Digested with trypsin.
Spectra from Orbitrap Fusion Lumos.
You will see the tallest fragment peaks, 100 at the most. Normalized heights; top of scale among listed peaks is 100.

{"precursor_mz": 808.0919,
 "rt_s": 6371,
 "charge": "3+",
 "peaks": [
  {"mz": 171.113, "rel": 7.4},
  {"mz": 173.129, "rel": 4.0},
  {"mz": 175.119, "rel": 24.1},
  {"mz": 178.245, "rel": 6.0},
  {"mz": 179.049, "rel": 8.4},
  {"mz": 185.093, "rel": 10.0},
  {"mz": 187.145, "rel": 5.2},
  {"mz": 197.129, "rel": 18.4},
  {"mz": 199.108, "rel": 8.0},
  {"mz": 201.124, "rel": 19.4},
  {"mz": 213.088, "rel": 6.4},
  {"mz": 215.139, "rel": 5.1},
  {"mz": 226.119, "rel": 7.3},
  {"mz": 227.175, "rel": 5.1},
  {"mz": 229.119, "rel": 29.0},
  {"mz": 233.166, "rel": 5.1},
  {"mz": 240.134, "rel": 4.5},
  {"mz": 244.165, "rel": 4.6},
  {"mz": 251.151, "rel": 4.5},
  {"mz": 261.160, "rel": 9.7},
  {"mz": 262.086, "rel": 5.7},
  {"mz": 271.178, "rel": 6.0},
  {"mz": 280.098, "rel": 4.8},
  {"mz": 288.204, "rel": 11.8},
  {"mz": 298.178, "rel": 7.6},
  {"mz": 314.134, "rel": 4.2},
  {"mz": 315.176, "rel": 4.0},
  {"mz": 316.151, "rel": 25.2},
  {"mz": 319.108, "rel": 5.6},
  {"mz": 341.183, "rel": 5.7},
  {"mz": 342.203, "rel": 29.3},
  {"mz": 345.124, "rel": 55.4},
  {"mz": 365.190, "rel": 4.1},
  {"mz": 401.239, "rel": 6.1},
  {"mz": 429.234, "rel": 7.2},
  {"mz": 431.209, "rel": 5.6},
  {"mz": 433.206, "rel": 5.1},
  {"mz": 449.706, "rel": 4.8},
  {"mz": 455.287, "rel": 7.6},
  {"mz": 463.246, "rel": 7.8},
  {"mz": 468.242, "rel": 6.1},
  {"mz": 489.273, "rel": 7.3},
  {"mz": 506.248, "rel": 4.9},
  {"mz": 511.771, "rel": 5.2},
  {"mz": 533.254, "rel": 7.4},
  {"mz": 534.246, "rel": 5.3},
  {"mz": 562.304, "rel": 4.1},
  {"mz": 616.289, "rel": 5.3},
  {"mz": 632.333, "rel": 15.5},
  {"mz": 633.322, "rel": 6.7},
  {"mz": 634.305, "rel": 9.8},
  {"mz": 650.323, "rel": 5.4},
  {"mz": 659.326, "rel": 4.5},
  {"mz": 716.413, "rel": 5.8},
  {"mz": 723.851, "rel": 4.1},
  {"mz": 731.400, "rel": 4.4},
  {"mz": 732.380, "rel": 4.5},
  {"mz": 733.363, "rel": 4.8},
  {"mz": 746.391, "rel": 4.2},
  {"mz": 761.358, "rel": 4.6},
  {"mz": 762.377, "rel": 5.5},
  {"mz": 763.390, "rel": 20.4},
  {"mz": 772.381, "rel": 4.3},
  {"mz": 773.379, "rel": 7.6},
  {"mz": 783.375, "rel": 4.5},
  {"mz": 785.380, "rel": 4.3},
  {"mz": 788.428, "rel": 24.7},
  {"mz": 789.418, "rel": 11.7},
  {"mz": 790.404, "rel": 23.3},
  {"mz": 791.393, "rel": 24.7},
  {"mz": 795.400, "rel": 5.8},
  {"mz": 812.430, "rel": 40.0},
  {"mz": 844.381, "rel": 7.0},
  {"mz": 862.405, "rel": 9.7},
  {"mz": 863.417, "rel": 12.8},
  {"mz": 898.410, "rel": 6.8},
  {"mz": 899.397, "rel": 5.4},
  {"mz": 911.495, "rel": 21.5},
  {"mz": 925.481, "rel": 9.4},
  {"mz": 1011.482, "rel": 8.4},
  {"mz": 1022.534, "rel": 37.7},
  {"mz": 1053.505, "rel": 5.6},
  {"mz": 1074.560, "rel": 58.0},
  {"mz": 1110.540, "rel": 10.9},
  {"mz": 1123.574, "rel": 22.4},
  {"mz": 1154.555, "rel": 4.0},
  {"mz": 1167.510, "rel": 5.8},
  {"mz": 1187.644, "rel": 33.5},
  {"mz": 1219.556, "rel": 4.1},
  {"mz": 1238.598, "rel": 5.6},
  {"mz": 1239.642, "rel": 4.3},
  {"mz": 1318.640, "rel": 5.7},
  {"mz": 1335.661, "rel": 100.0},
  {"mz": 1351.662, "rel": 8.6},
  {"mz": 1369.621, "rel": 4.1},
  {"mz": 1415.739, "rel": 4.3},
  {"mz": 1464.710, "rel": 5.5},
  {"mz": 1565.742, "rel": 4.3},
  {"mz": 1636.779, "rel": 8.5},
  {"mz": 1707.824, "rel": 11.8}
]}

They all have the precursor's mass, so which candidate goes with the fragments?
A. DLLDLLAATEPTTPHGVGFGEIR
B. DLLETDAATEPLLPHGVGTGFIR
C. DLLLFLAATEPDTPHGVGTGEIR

DLLLFLAATEPDTPHGVGTGEIR, listed as C.

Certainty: very strong, 99%
Annotated peaks: 175.119 [y1]; 201.124 [a2]; 229.119 [b2]; 271.178 [y2-NH3]; 288.204 [y2]; 314.134 [int. PDT]; 342.203 [b3]; 455.287 [b4]; 463.246 [y9^2]; 511.771 [y10^2]; 562.304 [y11^2]; 632.333 [y6]; 659.326 [y13-H2O^2]; 723.851 [y14-H2O^2]; 731.400 [y7]; 783.375 [y15^2]; 788.428 [y8]; 925.481 [y9]; 1022.534 [y10]; 1123.574 [y11]; 1238.598 [y12]; 1318.640 [y13-NH3]; 1335.661 [y13]; 1464.710 [y14]; 1565.742 [y15]; 1636.779 [y16]; 1707.824 [y17]